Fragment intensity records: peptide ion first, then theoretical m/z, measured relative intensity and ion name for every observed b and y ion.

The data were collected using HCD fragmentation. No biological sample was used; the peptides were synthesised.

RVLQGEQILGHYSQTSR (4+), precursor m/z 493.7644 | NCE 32
175.119	18	y1
249.163	19	b4 2+
256.177	24	b2
262.151	7	y2
277.674	9	b5 2+
342.195	5	b6 2+
350.177	2	y9 3+
363.199	15	y3
369.261	72	b3
387.872	2	y10 3+
406.225	4	b7 2+
439.709	46	y7 2+
462.767	3	b8 2+
468.220	71	y8 2+
491.257	10	y4
494.600	12	b13 3+
497.319	60	b4
524.762	100	y9 2+
554.341	69	b5
578.289	51	y5
581.304	57	y10 2+
645.333	20	y11 2+
683.383	56	b6
738.365	13	y13 2+
741.353	71	y6
811.442	33	b7
878.411	9	y7
924.526	6	b8
935.433	32	y8
1048.517	15	y9

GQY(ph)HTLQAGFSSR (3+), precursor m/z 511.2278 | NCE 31
175.119	12	y1
186.087	9	b2
248.629	6	y4 2+
262.151	3	y2
283.592	2	b4 2+
334.115	4	b5 2+
349.183	31	y3
390.657	9	b6 2+
454.687	3	b7 2+
496.251	29	y4
553.273	100	y5
566.176	6	b4
624.310	99	y6
667.224	14	b5
673.798	11	y11 2+
752.369	29	y7
780.308	27	b6
908.366	11	b7
966.500	2	y9

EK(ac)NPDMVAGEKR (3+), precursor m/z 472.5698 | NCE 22
175.119	1	y1
245.143	1	y4 2+
280.661	5	y5 2+
300.155	6	b2
303.214	3	y2
330.195	4	y6 2+
395.716	4	y7 2+
414.198	2	b3
428.697	2	b7 2+
453.229	5	y8 2+
489.278	7	y4
501.755	82	y9 2+
557.248	1	b10 2+
558.777	100	y10 2+
560.315	15	y5
626.278	3	b5
643.830	2	y11 2+
659.383	4	y6
757.319	5	b6
790.424	2	y7

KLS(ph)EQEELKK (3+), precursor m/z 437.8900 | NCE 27
147.113	45	y1
194.650	22	y3 2+
242.186	100	b2
259.171	14	y4 2+
275.208	35	y2
323.692	9	y5 2+
333.647	3	b5 2+
387.721	11	y6 2+
388.292	65	y3
398.168	3	b6 2+
452.243	5	y7 2+
517.334	97	y4
535.742	7	y8 2+
538.227	22	b4
583.279	1	b9 2+
592.284	18	y9 2+
646.377	76	y5
666.286	27	b5
774.436	4	y6
795.328	18	b6
924.371	8	b7
1037.455	4	b8

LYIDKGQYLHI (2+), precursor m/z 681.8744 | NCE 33
132.102	7	y1
269.161	100	y2
277.155	95	b2
382.245	13	y3
429.745	14	y7 2+
487.259	21	y8 2+
505.266	7	b4
543.801	21	y9 2+
545.308	16	y4
616.327	8	b10 2+
625.332	48	y10 2+
673.367	11	y5
690.382	5	b6
730.388	45	y6
818.441	29	b7
858.483	33	y7
973.510	65	y8
981.504	19	b8
1086.594	49	y9
1094.588	22	b9

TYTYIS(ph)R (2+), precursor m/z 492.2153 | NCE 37
175.119	86	y1
265.118	100	b2
366.166	9	b3
719.312	10	y5